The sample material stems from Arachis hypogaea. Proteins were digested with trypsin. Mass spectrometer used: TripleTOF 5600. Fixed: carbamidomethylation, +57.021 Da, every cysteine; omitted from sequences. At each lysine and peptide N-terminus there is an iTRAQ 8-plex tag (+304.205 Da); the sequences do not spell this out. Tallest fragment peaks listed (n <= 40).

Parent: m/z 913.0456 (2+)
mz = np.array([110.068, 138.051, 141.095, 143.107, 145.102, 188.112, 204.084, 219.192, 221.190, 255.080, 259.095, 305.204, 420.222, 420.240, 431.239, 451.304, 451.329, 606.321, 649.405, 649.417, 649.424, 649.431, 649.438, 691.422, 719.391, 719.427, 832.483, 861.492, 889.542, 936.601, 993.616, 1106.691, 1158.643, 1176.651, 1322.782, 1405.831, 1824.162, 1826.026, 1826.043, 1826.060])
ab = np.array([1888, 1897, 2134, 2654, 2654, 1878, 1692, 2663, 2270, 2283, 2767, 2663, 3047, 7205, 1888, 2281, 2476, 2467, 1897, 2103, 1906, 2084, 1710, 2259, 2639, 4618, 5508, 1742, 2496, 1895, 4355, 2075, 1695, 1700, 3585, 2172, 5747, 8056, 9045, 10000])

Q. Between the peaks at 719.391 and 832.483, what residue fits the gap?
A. Gap of 113.092 observed, consistent with residue mass 113.084 for leucine or isoleucine (L/I).

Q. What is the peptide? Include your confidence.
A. DWLIGSSLPTK (confidence 99%)

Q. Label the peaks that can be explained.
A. 649.417 [y3]; 1106.691 [y8]; 1405.831 [y10]; 420.240 [b1]; 606.321 [b2]; 719.391 [b3]; 832.483 [b4]; 1176.651 [b8]; 1158.643 [b8-H2O]